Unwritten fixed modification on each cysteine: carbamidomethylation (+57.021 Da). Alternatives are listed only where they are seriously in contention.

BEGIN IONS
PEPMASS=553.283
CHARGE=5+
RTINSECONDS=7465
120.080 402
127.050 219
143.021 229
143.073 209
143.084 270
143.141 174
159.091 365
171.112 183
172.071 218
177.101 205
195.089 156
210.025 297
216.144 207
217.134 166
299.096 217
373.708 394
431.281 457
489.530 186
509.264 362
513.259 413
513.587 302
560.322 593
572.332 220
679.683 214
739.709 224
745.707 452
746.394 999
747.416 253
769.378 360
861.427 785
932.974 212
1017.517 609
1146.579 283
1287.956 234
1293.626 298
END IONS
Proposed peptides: {"IGNSGVEEIK(+4)GHPFFEGVDWEHIR(+6)": 0.90}
Formula: C119[13C]6H178[2H]4N34O37 | Intensity explained: 64% | Bonds covered: 9 of 23 | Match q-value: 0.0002 | Protein match: Serine/threonine-protein kinase 38-like (STK38L, Q9Y2H1) | Protein positions: 369-392 | Protein's organism: Homo sapiens | Measured neutral mass: 2761.379 Da
Fragment annotation: 120.080 [F immonium] | 159.091 [W immonium] | 171.112 [b_2] | 172.071 [int. GN] | 195.089 [int. GH] | 216.144 [y_3++] | 373.708 [y_5++] | 431.281 [y_3] | 509.264 [y_8++] | 513.259 [y_12+++] | 560.322 [y_4] | 745.707 [y_18+++] | 746.394 [y_5] | 769.378 [y_12++] | 861.427 [y_6] | 1017.517 [y_8] | 1293.626 [y_10]

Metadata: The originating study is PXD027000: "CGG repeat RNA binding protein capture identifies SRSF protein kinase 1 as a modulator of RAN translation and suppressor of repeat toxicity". Sampled organism(s): Homo sapiens. Experimental condition: strain: HEK293T; material: cells; extract: FLAG pull-down of PP7-tagged RNA. Enzyme: trypsin. Which instrument and fragmentation? Orbitrap Fusion and HCD.